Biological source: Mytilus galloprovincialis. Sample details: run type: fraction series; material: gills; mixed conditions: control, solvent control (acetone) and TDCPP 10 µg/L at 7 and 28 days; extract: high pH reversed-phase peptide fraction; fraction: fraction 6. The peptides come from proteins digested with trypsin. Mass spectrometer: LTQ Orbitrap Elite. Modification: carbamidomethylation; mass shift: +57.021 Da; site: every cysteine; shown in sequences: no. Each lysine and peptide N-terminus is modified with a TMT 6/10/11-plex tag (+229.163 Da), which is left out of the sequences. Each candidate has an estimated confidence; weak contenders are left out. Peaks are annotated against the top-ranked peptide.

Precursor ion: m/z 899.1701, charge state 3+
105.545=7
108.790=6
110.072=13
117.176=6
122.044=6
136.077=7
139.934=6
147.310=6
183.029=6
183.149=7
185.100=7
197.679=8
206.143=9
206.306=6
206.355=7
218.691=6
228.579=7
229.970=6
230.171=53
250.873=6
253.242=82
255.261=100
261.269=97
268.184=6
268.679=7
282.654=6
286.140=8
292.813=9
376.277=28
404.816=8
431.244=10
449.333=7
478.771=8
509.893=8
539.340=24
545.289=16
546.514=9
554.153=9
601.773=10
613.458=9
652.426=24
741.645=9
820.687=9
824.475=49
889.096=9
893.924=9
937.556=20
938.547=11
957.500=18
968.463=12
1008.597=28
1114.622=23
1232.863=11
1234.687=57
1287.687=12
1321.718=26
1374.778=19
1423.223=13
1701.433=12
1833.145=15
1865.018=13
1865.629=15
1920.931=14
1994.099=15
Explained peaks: 136.077: immonium Y; 230.171: cleaved tag; 286.140: LGD internal; 376.277: y1; 431.244: b2; 539.340: y2; 545.289: b3; 652.426: y3; 824.475: y5; 937.556: y6; 1008.597: y7; 1114.622: b6; 1234.687: y9; 1321.718: y10; 1374.778: b8
Sequences that fit:
1. NSNPKDFLSPEALGDLYK, probability 99%
Modifications: only the fixed ones; Calculated monoisotopic mass: 2694.4837 Da; Share of listed intensity explained: 36%; Backbone bonds with an ion: 11 of 17; Precursor neutral mass: 2694.488 Da; Residues whose order the peaks leave open: N1-S2, P4-D6, F7-L8, P10-E11, G14-D15